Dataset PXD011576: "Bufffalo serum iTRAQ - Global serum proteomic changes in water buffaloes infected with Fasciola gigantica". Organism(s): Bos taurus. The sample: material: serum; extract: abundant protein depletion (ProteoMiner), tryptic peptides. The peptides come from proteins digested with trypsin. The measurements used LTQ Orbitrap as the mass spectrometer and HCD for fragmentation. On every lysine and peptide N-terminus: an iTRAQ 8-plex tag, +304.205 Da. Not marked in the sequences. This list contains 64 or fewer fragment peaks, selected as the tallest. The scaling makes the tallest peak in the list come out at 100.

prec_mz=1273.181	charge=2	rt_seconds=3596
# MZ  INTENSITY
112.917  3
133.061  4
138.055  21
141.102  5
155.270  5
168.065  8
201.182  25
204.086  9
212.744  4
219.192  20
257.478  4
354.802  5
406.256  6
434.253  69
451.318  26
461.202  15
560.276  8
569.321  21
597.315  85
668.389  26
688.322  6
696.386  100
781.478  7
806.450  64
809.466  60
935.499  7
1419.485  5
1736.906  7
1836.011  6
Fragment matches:
  406.256 a1
  434.253 b1
  451.318 y1
  461.202 internal PSFE
  569.321 a2
  597.315 b2
  668.389 a3
  688.322 internal PSFEVQ
  696.386 b3
  806.450 y4
  809.466 b4
  935.499 y5
Peptide call: EYVLPSFEVQLEPEEK at M+1
Conf.: likely
Lower-ranked matches: EYVLPSFEVQ[Deamidated]LEPEEK [long shot]
Protein match: Complement C3 (C3, Q2UVX4); Location: 225-240; Protein's organism: Bos taurus